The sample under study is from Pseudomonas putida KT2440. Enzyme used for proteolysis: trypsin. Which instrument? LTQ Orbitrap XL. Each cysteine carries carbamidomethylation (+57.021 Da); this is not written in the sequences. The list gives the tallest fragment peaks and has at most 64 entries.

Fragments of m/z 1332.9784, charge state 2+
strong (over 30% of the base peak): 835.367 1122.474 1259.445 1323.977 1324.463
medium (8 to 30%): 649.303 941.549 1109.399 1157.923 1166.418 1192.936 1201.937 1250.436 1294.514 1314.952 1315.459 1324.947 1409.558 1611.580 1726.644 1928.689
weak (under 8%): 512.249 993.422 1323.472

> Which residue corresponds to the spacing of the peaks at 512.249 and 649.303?
Measured gap 137.054 versus residue mass 137.059: a match to histidine (H).

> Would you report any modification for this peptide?
Reportable modification: yes; deamidation on N15.

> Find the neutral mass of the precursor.
2663.942 Da, calculated as (m/z − 1.00728) × 2.

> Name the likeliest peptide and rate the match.
* ERPEHADSAEGDDSN(deam)DSDSSDNADE, strong, 95%

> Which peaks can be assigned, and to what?
precursor-17^2+ = 1324.46; precursor-18^2+ = 1323.98; b24^2+ = 1259.45; b10 = 1122.47; b7 = 835.37; b13 = 1409.56; b12 = 1294.51; b16 = 1726.64; b23^2+ = 1201.94; b21^2+ = 1109.40; b5 = 649.30; b18 = 1928.69; b24-18^2+ = 1250.44; b23-18^2+ = 1192.94; b22^2+ = 1166.42; b22-17^2+ = 1157.92; b9 = 993.42; b4 = 512.25

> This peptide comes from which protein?
Small ribosomal subunit protein bS6 (rpsF, Q88DE8), residues 117 to 141.

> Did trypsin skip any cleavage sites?
No site was missed.

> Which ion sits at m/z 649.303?
At m/z 649.303: b5, corresponding to the first 5 residues (ERPEH), charge 1+.